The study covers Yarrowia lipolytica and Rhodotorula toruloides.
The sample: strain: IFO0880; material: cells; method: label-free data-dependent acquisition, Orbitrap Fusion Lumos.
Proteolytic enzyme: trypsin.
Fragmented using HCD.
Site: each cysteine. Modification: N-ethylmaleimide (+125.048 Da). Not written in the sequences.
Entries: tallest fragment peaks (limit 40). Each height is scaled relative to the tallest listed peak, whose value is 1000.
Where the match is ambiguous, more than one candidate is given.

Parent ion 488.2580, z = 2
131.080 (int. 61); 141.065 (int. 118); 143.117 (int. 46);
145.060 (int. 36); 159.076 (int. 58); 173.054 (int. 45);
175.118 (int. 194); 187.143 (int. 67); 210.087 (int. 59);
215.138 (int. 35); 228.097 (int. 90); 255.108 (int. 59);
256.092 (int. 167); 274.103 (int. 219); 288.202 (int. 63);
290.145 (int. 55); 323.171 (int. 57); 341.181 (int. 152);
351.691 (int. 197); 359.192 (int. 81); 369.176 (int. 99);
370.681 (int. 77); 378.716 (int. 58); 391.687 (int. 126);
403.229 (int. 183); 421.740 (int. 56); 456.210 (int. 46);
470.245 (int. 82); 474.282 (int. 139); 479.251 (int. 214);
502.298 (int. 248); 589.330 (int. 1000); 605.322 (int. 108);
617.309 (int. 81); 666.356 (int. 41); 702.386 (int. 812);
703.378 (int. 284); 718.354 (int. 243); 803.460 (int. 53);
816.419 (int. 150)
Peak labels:
GT-28 internal	131.080
GT-18 internal	141.065
a2	145.060
GT internal	159.076
b2	173.054
y1	175.118
TL-28 internal	187.143
TL internal	215.138
b3-18	256.092
b3	274.103
y2	290.145
GTLS internal	359.192
b4-18	369.176
y3	403.229
y8-18^2+	421.740
b5-18	456.210
precursor-18^2+	479.251
y4	502.298
y5	589.330
y7	803.460
Putative peptide: DGTLSVIDR
Confidence: secure
Modifications: none
Formula: C40H70N12O16
Theoretical neutral mass: 974.5033 Da
Error: -1.9 ppm
Share of listed intensity explained: 51%
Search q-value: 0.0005
Precursor neutral mass: 974.501 Da